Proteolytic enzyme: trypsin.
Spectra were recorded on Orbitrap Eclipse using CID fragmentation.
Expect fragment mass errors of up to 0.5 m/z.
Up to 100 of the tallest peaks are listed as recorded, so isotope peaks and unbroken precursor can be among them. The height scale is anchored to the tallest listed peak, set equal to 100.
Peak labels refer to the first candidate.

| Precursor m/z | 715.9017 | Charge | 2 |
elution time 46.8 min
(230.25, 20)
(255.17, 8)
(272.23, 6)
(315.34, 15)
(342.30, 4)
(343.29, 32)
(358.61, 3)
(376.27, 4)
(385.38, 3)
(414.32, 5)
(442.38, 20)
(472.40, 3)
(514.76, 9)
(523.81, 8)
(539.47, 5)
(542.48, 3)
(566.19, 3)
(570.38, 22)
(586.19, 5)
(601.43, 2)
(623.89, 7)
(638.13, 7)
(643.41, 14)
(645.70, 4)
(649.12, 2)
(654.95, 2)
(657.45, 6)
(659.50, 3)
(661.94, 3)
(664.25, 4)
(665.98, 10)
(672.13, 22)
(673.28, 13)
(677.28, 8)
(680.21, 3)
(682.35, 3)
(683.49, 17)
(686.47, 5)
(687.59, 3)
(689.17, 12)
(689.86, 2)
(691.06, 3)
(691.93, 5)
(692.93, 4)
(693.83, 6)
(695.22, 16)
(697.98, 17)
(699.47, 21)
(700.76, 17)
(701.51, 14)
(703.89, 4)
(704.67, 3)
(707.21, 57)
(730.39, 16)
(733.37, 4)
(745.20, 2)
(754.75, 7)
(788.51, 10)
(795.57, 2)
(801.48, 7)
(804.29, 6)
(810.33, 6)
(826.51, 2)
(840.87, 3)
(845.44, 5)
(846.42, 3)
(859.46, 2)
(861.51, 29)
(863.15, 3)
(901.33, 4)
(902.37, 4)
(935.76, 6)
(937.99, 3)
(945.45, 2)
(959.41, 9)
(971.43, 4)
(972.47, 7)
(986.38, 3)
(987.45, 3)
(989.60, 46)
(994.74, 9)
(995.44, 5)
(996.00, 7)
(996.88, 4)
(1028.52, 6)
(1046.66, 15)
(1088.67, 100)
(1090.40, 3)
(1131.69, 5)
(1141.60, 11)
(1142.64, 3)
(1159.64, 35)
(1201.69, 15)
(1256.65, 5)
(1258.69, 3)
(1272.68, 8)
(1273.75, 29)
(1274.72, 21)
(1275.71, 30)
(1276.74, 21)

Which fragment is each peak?
272.23 = y2 | 385.38 = y3 | 472.40 = y4 | 643.41 = y6 | 730.39 = y7 | 861.51 = y8 | 989.60 = y9 | 1088.67 = y10 | 343.29 = b1 | 442.38 = b2 | 570.38 = b3 | 701.51 = b4 | 788.51 = b5 | 845.44 = b6 | 1046.66 = b8 | 1159.64 = b9 | 1256.65 = b10 | 255.17 = y2-NH3 | 971.43 = y9-H2O | 972.47 = y9-NH3 | 683.49 = b4-H2O | 1028.52 = b8-H2O | 1141.60 = b9-H2O | 315.34 = a1 | 414.32 = a2 | 542.48 = a3 | 1131.69 = a9 | 707.21 = prec-H2O 2+ | 846.42 = b6 isotope

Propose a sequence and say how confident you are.
(+229.16)-IVQMSGNSLPR
Posterior probability: 99%